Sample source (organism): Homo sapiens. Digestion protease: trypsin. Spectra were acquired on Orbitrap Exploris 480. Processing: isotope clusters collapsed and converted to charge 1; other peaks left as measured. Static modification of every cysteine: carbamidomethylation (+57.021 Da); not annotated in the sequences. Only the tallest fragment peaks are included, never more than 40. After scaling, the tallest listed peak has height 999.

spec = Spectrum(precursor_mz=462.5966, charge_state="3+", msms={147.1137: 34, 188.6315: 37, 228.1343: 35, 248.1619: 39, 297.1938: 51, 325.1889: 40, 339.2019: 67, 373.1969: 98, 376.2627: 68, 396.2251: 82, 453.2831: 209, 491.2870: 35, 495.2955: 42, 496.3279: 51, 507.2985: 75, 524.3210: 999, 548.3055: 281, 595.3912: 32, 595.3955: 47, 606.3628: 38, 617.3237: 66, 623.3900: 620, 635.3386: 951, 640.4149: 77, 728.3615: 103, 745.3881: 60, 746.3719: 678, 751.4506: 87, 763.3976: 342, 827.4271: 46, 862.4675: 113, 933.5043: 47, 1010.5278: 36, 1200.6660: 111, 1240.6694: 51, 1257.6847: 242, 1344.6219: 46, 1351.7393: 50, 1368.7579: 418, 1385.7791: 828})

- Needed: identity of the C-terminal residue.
  It is lysine (K).

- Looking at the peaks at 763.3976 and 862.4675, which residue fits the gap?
  Observed 99.0699, residue mass 99.0684, matched to valine (V).

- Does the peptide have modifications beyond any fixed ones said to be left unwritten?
  No modifications to list.

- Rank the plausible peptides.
  * KGPGLAVQSGDKTK, probability 99%

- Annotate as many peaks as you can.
  147.1137 [y1], 188.6315 [y3^2+], 228.1343 [internal-VQ], 248.1619 [y2], 325.1889 [internal-GPGL], 339.2019 [internal-PGLA], 373.1969 [y7-H2O^2+], 453.2831 [b5], 491.2870 [y4], 496.3279 [a6], 507.2985 [b6-NH3], 524.3210 [b6], 548.3055 [y5], 595.3955 [a7], 606.3628 [b7-NH3], 617.3237 [y6-H2O], 623.3900 [b7], 635.3386 [y6], 745.3881 [y7-H2O], 746.3719 [y7-NH3], 751.4506 [b8], 763.3976 [y7], 862.4675 [y8], 933.5043 [y9], 1010.5278 [b11], 1200.6660 [y12], 1240.6694 [y13-NH3], 1257.6847 [y13], 1385.7791 [prec]

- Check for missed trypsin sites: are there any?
  Missed after K1 and K12; count 2.

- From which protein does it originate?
  RNA-binding protein 14 (RBM14, Q96PK6), residues 153 to 166.

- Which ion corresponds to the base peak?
  The identity of the m/z 524.3210 peak is b6: the first 6 residues (KGPGLA), charge 1+.